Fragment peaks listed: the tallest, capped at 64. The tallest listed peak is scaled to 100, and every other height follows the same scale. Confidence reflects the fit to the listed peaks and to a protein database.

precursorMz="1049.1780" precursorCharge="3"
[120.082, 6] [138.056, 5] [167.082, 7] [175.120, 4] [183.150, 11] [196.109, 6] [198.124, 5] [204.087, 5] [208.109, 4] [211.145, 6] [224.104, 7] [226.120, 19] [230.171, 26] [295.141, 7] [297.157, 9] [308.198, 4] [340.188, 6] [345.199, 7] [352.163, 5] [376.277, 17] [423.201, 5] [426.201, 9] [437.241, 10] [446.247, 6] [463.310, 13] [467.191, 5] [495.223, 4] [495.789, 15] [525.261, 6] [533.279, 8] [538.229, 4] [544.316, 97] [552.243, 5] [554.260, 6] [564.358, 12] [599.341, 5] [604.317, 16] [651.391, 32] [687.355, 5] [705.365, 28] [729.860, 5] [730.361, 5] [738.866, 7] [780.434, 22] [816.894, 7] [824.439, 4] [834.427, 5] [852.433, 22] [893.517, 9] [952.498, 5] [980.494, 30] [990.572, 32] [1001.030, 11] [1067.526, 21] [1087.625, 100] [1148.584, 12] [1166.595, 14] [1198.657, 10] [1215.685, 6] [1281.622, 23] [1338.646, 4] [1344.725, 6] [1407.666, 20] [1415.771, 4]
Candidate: (+229.16)-DTSATFQSVDGS(+79.97)PQAEQPPLESTSK(+229.16)
Posterior probability: 99%
Theoretical neutral mass: 3144.4906 Da
Error: +6.9 ppm
Explained intensity: 86%
Bond coverage: 22 of 24
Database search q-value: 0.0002
Source protein: Zc3hc1 protein (Zc3hc1, B2RYM6)
Residues: 51-75
Taxon: Rattus norvegicus
Measured neutral mass: 3144.512 Da
Fragment ions: y_8 (1087.625) | y_8^2 (544.316) | y_7 (990.572) | y_4 (651.391) | b_7 (980.494) | b_5 (705.365) | intact tag (230.171) | b_10 (1281.622) | b_6 (852.433) | y_5 (780.434) | b_8 (1067.526) | b_12-H3PO4 (1407.666) | int PQ (226.120) | y_1 (376.277) | b_4 (604.317) | y_7^2 (495.789) | b_9 (1166.595) | y_2 (463.310) | y_3 (564.358) | b_9-H2O (1148.584) | int PL-CO (183.150) | y_9-NH3 (1198.657) | int PPLE (437.241) | y_6 (893.517) | int PQAE (426.201) | int PQA (297.157) | b_3 (533.279) | b_1 (345.199) | int PL (211.145) | y_10 (1344.725) | int PQAEQ (554.260) | F immonium (120.082) | y_9 (1215.685) | int PLE (340.188) | b_2 (446.247) | b_5-H2O (687.355) | a_7 (952.498) | b_6-H2O (834.427) | int PQ-CO (198.124) | y_9-H2O^2 (599.341) | y_11 (1415.771) | int PPL (308.198) | b_11 (1338.646) | a_6 (824.439)

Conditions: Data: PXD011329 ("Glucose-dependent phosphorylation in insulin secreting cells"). Taxon: Rattus norvegicus. Conditions of this sample: strain: INS-1E; material: cell lysate; medium: Krebs-Ringer bicarbonate HEPES buffer; extract: TiO2 phosphopeptide-enriched; multiplexed conditions: high glucose 16.7 mM and low glucose 2.5 mM at 5, 30 and 60 min. Digestion enzyme: trypsin. The mass spectrometer was LTQ Orbitrap Elite.